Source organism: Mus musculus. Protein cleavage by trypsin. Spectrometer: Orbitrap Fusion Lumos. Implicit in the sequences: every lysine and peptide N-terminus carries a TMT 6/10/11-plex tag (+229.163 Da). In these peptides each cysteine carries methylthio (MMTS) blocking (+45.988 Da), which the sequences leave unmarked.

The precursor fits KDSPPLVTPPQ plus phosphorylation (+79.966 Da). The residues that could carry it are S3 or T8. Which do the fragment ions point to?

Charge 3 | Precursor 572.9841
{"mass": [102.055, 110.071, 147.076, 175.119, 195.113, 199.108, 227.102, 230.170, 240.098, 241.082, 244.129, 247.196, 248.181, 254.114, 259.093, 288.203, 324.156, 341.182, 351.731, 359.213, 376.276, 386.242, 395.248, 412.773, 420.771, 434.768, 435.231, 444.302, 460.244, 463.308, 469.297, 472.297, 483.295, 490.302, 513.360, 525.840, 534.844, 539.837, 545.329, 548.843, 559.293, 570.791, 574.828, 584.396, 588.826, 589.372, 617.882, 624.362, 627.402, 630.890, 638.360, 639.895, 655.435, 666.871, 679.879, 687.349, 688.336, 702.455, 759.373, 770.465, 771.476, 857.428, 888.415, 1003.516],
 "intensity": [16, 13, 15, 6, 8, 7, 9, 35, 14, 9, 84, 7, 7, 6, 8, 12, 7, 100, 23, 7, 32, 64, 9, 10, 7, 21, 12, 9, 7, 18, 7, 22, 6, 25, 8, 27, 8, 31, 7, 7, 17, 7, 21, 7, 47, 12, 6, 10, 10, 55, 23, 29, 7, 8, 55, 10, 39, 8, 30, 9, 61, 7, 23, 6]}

The fragment evidence, b3++ at 435.231, b6++ at 588.826 and b7++ at 638.360, agrees with S3 but not with T8. S3 carries the modification: KDS[Phospho]PPLVTPPQ.

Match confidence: 99%
Labelled peaks: {"y1": 147.076, "PP internal": 195.113, "TP internal": 199.108, "y2-NH3": 227.102, "cleaved tag": 230.170, "y2": 244.129, "y3-NH3": 324.156, "y3": 341.182, "b2++": 351.731, "b3-H3PO4++": 386.242, "b4-H3PO4++": 434.768, "b3++": 435.231, "b5-H3PO4++": 483.295, "b6-H3PO4++": 539.837, "b6++": 588.826, "b7-H3PO4++": 589.372, "b7++": 638.360, "b8-H3PO4++": 639.895, "b8-H2O++": 679.879, "b2": 702.455, "b3-H3PO4": 771.476}